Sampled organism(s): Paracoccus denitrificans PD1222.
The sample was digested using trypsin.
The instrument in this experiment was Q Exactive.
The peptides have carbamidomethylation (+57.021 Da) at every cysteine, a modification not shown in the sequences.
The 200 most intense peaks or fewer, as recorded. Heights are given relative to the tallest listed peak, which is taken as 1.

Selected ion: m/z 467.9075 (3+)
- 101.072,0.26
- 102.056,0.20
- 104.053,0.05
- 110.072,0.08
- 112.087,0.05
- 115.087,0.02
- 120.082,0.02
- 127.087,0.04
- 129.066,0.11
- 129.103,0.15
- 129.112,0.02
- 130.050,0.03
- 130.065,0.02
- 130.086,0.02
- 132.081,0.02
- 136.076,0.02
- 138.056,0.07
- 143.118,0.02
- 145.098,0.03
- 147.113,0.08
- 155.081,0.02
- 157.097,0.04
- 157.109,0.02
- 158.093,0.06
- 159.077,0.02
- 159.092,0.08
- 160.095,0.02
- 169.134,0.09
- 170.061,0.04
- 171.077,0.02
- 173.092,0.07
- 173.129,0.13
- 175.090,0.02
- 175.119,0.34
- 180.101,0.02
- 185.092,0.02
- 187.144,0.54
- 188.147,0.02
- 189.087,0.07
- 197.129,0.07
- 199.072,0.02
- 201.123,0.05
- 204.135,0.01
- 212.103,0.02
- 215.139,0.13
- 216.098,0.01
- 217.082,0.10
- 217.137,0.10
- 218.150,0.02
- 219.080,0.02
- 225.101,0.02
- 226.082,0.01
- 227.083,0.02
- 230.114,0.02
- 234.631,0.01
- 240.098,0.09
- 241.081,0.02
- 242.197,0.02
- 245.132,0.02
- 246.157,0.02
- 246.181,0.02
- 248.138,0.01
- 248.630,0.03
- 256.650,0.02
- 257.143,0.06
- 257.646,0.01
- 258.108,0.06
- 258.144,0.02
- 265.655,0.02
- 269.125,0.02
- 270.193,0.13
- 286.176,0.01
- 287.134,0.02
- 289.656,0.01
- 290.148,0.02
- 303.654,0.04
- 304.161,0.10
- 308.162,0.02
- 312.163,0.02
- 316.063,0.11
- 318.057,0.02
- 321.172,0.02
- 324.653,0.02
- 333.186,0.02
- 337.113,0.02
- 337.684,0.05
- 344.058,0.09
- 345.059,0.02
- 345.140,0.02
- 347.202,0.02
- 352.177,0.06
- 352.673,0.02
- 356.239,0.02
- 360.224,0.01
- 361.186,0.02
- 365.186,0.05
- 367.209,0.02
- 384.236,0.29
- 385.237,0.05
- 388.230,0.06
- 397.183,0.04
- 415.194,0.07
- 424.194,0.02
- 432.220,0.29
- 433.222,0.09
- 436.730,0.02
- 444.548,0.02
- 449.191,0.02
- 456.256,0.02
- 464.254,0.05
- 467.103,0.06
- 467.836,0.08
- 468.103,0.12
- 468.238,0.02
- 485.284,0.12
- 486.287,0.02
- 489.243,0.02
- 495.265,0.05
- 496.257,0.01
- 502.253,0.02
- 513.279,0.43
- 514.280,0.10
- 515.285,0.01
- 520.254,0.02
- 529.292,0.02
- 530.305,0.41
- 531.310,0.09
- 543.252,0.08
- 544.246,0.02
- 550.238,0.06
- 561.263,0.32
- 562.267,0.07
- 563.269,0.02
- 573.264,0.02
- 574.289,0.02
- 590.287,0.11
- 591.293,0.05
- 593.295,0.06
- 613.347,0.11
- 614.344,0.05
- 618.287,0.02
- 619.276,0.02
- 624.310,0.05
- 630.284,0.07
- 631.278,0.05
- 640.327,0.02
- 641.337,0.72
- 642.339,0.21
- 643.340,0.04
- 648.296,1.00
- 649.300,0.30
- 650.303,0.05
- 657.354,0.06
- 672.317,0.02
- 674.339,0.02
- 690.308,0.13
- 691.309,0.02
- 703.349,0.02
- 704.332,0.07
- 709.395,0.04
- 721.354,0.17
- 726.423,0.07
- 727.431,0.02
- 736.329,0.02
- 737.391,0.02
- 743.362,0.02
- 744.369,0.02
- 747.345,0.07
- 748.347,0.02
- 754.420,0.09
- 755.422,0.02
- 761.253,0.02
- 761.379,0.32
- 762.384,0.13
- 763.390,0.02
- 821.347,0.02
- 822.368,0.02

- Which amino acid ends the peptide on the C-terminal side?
  Arginine, written R.

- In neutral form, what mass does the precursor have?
  It comes to 1400.701 Da, via (m/z − 1.00728) × 3.

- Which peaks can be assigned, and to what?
  175.12 [y1 +R] | 304.16 [y2 +E] | 432.22 [y3 +Q] | 561.26 [y4 +E] | 648.30 [y5 +S] | 324.65 [y5^2] | 761.38 [y6 +L] | 270.19 [b2 +RL] | 384.24 [b3 +N] | 513.28 [b4 +E] | 257.14 [b4^2] | 641.34 [b5 +Q] | 321.17 [b5^2] | 754.42 [b6 +L] | 157.11 [y1-18] | 158.09 [y1-17] | 287.13 [y2-17] | 415.19 [y3-17] | 543.25 [y4-18] | 630.28 [y5-18] | 743.36 [y6-18] | 127.09 [b2-17^2] | 367.21 [b3-17] | 495.27 [b4-18] | 496.26 [b4-17] | 248.14 [b4-18^2] | 248.63 [b4-17^2] | 624.31 [b5-17] | 312.16 [b5-18^2] | 737.39 [b6-17] | 129.11 [a1] | 242.20 [a2] | 356.24 [a3] | 485.28 [a4] | 613.35 [a5] | 726.42 [a6] | 173.13 [internal LS-28] | 189.09 [internal SE-28] | 199.07 [internal SE-18] | 201.12 [internal LS] | 217.08 [internal SE] | 230.11 [internal EQ-28] | 240.10 [internal EQ-18] | 258.11 [internal EQ] | 345.14 [internal SEQ] | 101.07 [Q immonium] | 102.06 [E immonium] | 112.09 [R-17 immonium] | 257.65 [b4^2 13C] | 385.24 [b3 13C] | 433.22 [y3 13C] | 486.29 [a4 13C] | 514.28 [b4 13C] | 515.29 [b4 13C2] | 562.27 [y4 13C] | 563.27 [y4 13C2] | 614.34 [a5 13C] | 642.34 [b5 13C] | 643.34 [b5 13C2] | 649.30 [y5 13C] | 650.30 [y5 13C2] | 727.43 [a6 13C] | 744.37 [y6-18 13C] | 755.42 [b6 13C] | 762.38 [y6 13C] | 763.39 [y6 13C2]

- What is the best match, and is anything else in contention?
  RLNEQLSEQER (prob. 0.99)

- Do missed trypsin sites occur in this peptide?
  Missed after R1; count 1.

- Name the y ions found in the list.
  y1, y2, y3, y4, y5 and y6.

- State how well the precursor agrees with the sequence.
  Calculated m/z: 467.9075; error: -0.1 ppm.

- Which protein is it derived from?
  Lipopolysaccharide biosynthesis (Pden_0846, A1B0B4), residues 169 to 179.